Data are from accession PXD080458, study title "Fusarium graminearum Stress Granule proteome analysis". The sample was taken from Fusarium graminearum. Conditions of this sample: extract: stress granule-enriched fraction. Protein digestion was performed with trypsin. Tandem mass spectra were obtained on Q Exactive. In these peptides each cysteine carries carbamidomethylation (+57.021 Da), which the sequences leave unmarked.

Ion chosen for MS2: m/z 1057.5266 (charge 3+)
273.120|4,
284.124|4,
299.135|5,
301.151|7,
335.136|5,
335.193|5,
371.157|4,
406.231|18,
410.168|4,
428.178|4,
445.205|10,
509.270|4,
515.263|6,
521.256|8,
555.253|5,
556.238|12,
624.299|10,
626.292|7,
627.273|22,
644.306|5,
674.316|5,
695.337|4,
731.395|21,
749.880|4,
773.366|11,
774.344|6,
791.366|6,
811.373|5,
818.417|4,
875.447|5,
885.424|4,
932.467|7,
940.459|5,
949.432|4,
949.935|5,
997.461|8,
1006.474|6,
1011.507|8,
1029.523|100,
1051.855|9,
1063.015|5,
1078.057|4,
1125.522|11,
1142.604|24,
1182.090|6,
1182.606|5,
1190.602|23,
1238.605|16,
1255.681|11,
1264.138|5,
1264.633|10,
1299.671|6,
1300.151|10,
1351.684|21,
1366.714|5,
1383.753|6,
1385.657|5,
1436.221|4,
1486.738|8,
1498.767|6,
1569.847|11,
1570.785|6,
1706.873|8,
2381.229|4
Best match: QATSGQAFPQSVFDHWQILPGGSPLDATSK (secure, 99%)
Modifications: none
Cleavages seen: 19 of 29
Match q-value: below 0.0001
Explained peaks:
y3+	335.19
y4+	406.23
y5+	521.26
y7+	731.40
y8+	818.42
y9+	875.45
y10+	932.47
y11+	1029.52
y11++	515.26
y12+	1142.60
y13+	1255.68
y14+	1383.75
y15+	1569.85
y16+	1706.87
y20++	1078.06
y22++	1190.60
y23++	1264.14
y24++	1299.67
b3+	301.15
b5+	445.21
b7+	644.31
b8+	791.37
y11-H2O+	1011.51
y14-NH3+	1366.71
y22-NH3++	1182.09
b3-NH3+	284.12
b4-NH3+	371.16
b5-NH3+	428.18
b6-H2O+	555.25
b6-NH3+	556.24
b7-H2O+	626.29
b7-NH3+	627.27
b8-H2O+	773.37
b8-NH3+	774.34
b17-H2O++	949.43
b17-NH3++	949.94
b18-NH3++	1006.47
b19-NH3++	1063.02
precursor-NH3+++	1051.86
internal-SGQ	273.12
internal-PGGS	299.14
internal-PGGSPL	509.27
internal-PQSVFD	674.32
y23++ 13C	1264.63